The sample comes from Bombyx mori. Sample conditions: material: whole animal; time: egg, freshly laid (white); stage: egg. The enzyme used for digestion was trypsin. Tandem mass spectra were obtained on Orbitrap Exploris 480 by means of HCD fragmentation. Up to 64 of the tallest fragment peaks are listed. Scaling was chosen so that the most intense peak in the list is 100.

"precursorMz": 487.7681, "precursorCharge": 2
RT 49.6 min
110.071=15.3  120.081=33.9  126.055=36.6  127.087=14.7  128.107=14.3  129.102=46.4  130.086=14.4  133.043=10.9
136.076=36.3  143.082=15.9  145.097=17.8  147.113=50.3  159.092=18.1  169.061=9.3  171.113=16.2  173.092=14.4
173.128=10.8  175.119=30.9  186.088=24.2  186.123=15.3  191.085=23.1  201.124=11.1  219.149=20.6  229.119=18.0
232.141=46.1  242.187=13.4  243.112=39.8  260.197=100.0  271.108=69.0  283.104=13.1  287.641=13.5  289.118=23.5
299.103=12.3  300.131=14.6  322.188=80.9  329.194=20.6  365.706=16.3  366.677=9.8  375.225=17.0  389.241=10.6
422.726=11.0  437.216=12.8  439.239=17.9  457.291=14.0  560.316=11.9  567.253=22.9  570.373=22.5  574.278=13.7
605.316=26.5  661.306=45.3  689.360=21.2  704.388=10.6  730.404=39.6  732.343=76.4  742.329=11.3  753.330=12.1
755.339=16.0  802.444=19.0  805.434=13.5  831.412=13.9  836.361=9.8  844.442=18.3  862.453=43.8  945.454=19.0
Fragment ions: y1 +R = 175.119; y5 = 560.316; y6 +E = 689.360; y7 +I = 802.444; b2 +TA = 173.092; a2 = 145.097
Shortlist:
  TAIENLASR | 90%
Formula: C40H71N13O15
Monoisotopic mass: 973.5193 Da
Precursor error: +2.4 ppm
Backbone bonds with an ion: 4 of 8
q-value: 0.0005
Taxon: Bombyx mori
Observed mass: 973.522 Da
Order not shown by the fragments: T1-A2, N5-S8